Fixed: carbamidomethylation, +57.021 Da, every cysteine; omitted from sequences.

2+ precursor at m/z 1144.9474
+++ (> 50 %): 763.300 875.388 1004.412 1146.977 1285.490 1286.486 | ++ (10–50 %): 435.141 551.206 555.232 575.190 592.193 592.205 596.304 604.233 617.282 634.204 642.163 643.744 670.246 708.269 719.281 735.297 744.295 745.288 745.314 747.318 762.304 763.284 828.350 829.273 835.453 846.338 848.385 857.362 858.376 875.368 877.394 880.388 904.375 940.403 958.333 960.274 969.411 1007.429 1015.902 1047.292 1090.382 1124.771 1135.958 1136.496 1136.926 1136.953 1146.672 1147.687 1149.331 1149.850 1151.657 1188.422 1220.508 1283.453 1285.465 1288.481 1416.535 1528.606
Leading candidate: SATCGN(+0.98)GILEPTEQCDCGYR
Probability correct: 85%
Other contenders: anything else (prob. 15%)
Calculated mass: 2287.9144 Da; Intensity explained: 20%; Cleavages seen: 7 of 19; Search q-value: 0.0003; Neutral mass: 2287.880 Da
Interpreted peaks:
b9 875.39
y10 1285.49
b8 762.30
b8-H2O 744.30
prec-H2O^2 1135.96
b6 592.21
y4 555.23
b8-NH3 745.29
y9 1188.42
y7 958.33

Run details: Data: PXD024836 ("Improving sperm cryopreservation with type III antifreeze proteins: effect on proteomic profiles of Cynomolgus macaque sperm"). Conditions of this sample: organism: Macaca fascicularis; material: sperm. Peptides were generated by digestion with trypsin. Mass spectrometer used: timsTOF Pro.